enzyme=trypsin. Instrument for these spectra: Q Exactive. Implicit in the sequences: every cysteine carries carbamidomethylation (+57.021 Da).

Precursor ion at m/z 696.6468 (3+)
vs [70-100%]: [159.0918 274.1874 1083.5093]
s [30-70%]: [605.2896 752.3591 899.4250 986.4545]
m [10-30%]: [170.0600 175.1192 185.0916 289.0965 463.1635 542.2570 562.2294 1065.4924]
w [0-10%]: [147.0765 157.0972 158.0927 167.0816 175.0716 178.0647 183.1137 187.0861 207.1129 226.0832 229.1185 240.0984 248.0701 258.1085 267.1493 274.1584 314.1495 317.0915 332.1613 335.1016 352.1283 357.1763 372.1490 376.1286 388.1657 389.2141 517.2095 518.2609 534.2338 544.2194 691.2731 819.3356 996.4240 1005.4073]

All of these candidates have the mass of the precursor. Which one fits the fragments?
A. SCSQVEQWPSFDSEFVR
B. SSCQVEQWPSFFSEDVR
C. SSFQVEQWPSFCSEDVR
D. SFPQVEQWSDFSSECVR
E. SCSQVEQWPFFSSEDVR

B
b and y ions with a match: 14 for A, 17 for B, 6 for C, 3 for D and 15 for E.

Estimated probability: 99%
Peak assignments: 175.12 y1+ | 274.19 y2+ | 389.21 y3+ | 518.26 y4+ | 605.29 y5+ | 752.36 y6+ | 899.43 y7+ | 986.45 y8+ | 1083.51 y9+ | 542.26 y9++ | 175.07 b2+ | 335.10 b3+ | 463.16 b4+ | 562.23 b5+ | 691.27 b6+ | 819.34 b7+ | 1005.41 b8+ | 158.09 y1-NH3+ | 1065.49 y9-H2O+ | 317.09 b3-H2O+ | 544.22 b5-H2O+ | 147.08 a2+ | 534.23 a5+ | 157.10 int PS-CO | 167.08 int PS-H2O | 185.09 int PS | 229.12 int VE | 240.10 int EQ-H2O | 248.07 int SC | 258.11 int EQ | 289.10 int CQ | 314.15 int PSF-H2O | 332.16 int PSF | 357.18 int QVE | 376.13 int SCQ | 388.17 int CQV | 517.21 int CQVE | 159.09 imm(W)